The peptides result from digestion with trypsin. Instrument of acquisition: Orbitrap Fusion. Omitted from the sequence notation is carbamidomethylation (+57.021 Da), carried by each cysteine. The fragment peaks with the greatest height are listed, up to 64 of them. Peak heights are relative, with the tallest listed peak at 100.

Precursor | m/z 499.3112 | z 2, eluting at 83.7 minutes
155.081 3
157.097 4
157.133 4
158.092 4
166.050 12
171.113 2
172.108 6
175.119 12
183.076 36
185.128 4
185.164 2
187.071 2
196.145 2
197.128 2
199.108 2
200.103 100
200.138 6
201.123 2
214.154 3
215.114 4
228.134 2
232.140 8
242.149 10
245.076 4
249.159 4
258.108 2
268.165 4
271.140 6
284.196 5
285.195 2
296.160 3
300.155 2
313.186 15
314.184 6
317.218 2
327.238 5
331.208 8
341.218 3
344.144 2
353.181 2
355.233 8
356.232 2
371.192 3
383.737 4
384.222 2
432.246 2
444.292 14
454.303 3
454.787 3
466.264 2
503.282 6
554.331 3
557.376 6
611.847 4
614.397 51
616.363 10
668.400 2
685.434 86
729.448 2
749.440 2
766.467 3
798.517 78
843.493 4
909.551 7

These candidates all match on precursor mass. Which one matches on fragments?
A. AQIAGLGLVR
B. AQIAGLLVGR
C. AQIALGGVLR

B, namely AQIAGLLVGR.

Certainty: 0.99
Interpreted peaks:
200.103: b2
685.434: y7
798.517: y8
614.397: y6
183.076: b2-NH3
313.186: b3
444.292: y4
175.119: y1
242.149: internal QI
331.208: y3
232.140: y2
355.233: internal IAGL
909.551: y9-NH3
557.376: y5
314.184: y3-NH3
172.108: a2
284.196: internal GLL
185.128: internal IA
157.133: internal IA-CO
157.097: internal VG
158.092: y1-NH3
215.114: y2-NH3
296.160: b3-NH3
214.154: internal QI-CO
554.331: b6
171.113: internal GL
384.222: b4
285.195: a3